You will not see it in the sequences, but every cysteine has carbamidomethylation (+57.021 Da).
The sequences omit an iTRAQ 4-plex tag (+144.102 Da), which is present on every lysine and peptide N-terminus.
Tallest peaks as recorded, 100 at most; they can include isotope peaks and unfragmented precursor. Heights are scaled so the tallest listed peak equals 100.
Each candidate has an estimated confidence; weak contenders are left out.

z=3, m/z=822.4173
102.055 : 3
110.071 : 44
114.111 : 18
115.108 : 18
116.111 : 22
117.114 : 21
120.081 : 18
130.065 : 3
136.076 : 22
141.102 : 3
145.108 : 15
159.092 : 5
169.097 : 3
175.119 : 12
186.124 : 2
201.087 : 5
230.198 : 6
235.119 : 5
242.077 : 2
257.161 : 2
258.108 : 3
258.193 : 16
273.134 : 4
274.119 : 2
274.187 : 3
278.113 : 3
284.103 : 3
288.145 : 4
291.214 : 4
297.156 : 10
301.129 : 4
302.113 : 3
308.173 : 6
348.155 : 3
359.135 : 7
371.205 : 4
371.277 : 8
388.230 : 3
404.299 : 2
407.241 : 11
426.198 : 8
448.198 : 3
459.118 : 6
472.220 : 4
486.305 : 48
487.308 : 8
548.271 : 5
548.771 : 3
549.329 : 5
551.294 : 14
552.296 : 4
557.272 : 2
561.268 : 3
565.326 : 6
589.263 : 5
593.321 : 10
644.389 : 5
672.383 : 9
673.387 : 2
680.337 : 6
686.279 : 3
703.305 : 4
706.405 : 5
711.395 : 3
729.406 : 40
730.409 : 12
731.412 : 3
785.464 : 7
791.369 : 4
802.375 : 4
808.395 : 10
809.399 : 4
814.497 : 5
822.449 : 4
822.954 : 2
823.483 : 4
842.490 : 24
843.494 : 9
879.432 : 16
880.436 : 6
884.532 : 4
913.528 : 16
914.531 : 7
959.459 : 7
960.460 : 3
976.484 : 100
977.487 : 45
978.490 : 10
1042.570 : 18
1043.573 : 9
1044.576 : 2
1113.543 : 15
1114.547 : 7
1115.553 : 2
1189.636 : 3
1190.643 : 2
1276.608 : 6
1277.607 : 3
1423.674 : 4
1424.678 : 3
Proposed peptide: LIDWGLAEFYHPAQEYNVR - near certain
Theoretical neutral mass: 2464.2297 Da
Error: +0.1 ppm
Species: Mus musculus
Neutral mass: 2464.230 Da
Residues the ladder does not order: none
Peaks accounted for: imm E = 102.055 | imm H = 110.071 | tag reporter = 114.111 | tag reporter = 115.108 | tag reporter = 116.111 | tag reporter = 117.114 | imm F = 120.081 | imm Y = 136.076 | int. PA-CO = 141.102 | tag ion = 145.108 | imm W = 159.092 | int. PA = 169.097 | y1 = 175.119 | int. AE = 201.087 | a1 = 230.198 | int. HP = 235.119 | y2-NH3 = 257.161 | int. QE = 258.108 | b1 = 258.193 | int. YH-CO = 273.134 | int. DW-CO = 274.119 | y2 = 274.187 | int. YN = 278.113 | int. PAQ = 297.156 | int. YH = 301.129 | int. DW = 302.113 | int. AEF = 348.155 | int. DWG = 359.135 | y3-NH3 = 371.205 | b2 = 371.277 | y3 = 388.230 | int. PAQE = 426.198 | int. FYH = 448.198 | int. IDWG = 472.220 | b3 = 486.305 | b3 13C = 487.308 | y9-H2O++ = 548.271 | y9-H2O++ 13C = 548.771 | y4 = 551.294 | y4 13C = 552.296 | y9++ = 557.272 | int. PAQEY = 589.263 | a4 = 644.389 | b4 = 672.383 | b4 13C = 673.387 | y5 = 680.337 | int. PAQEYN = 703.305 | b5-H2O = 711.395 | b5 = 729.406 | b5 13C = 730.409 | b5 13C2 = 731.412 | y6-NH3 = 791.369 | y6 = 808.395 | y6 13C = 809.399 | a6 = 814.497 | b6 = 842.490 | b6 13C = 843.494 | y7 = 879.432 | y7 13C = 880.436 | b7 = 913.528 | b7 13C = 914.531 | y8-NH3 = 959.459 | y8-NH3 13C = 960.460 | y8 = 976.484 | y8 13C = 977.487 | y8 13C2 = 978.490 | b8 = 1042.570 | b8 13C = 1043.573 | b8 13C2 = 1044.576 | y9 = 1113.543 | y9 13C = 1114.547 | y9 13C2 = 1115.553 | b9 = 1189.636 | b9 13C = 1190.643 | y10 = 1276.608 | y10 13C = 1277.607 | y11 = 1423.674 | y11 13C = 1424.678

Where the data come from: The biological material was derived from Mus musculus. Sample conditions: material: sperm; itraq mix: Cmtm4 knockout and wild type. Peptides were generated by digestion with trypsin. Mass spectrometer used: Q Exactive.